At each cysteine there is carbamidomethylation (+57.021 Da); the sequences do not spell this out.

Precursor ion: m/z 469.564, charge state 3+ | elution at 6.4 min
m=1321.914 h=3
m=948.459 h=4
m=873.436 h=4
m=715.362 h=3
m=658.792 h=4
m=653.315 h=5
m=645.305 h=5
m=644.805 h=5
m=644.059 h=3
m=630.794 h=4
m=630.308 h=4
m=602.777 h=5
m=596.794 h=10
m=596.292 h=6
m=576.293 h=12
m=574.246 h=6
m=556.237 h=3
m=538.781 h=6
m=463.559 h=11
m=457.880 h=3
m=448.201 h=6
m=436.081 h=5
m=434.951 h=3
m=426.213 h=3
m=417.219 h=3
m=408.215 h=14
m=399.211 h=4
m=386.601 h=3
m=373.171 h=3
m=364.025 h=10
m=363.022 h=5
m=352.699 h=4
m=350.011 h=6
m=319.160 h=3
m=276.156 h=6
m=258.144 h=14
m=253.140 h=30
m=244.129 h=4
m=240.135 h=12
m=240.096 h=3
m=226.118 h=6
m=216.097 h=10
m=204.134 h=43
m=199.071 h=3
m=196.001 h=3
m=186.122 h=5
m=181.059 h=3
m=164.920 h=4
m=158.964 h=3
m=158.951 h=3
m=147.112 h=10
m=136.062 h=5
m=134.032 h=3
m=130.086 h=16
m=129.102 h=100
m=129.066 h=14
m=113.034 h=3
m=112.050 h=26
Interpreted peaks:
129.102 → y1-H2O
204.134 → y2
130.086 → y1-NH3
408.215 → y7-H2O 2+
576.293 → y5
463.559 → prec-H2O 3+
147.112 → y1
216.097 → b2
448.201 → y4
596.292 → y10 2+
574.246 → b5
538.781 → y9 2+
645.305 → y11-NH3 2+ M+1
653.315 → y11 2+
186.122 → y2-H2O
644.805 → y11-NH3 2+
352.699 → y6 2+
630.794 → b11 2+
948.459 → y8
319.160 → y3
556.237 → b5-H2O
373.171 → int(KDE)
199.071 → b2-NH3
417.219 → y7 2+
Assignment: TNDKDEKKEDGK (0.99)
Chemical formula: C56H95N17O25; Bond coverage: 11 of 11; Protein's organism: Homo sapiens; Order taken from the database: none

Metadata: Taxonomy: Homo sapiens. Sample conditions: run type: fraction series; strain: HCCLM3; material: cells; health: hepatocellular carcinoma; method: Q Exactive, data-dependent LC-MS/MS. Fragmentation was carried out by HCD.